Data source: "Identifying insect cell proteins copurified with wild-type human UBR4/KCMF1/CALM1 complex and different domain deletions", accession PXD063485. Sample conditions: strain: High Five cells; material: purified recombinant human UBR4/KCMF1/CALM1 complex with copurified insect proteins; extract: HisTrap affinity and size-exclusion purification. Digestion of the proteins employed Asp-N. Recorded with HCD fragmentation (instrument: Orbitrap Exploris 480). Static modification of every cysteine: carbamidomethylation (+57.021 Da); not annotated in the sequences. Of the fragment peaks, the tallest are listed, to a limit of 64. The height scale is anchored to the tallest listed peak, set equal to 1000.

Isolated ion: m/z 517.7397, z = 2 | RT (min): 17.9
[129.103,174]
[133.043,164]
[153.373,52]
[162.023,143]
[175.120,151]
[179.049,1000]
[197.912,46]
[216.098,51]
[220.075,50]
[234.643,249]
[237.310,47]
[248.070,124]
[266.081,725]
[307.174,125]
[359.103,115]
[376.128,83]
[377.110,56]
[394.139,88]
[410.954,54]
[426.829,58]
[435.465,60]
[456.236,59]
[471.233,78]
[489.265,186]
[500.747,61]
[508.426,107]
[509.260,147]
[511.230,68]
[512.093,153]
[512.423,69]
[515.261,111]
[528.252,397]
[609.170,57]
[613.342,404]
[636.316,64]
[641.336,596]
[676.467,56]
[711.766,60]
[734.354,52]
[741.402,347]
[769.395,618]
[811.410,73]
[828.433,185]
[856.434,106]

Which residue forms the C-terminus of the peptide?
C (cysteine).

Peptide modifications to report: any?
No modification to report.

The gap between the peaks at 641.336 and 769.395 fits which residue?
Spacing 128.059 -> glutamine (Q), residue mass 128.059.

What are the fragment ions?
179.049 -> y1; 266.081 -> y2; 769.395 -> b7; 641.336 -> b6; 613.342 -> a6; 528.252 -> b5; 741.402 -> a7; 828.433 -> a8; 133.043 -> imm(C(cam)); 248.070 -> y2-H2O; 856.434 -> b8; 394.139 -> y3; 376.128 -> y3-H2O; 471.233 -> b4; 511.230 -> b5-NH3; 377.110 -> y3-NH3; 216.098 -> int(QS)

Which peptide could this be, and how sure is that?
DRAQGIQSC (confident, 99%)

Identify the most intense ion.
The signal at m/z 179.049 is annotated y1: the last residue (C), charge 1+.

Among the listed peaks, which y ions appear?
y1, y2 and y3.

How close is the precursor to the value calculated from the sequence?
The mass error is +3.6 ppm, as the calculated m/z is 517.7378.

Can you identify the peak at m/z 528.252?
Ion: b5. m/z: 528.252. Corresponds to the first 5 residues (DRAQG), charge 1+.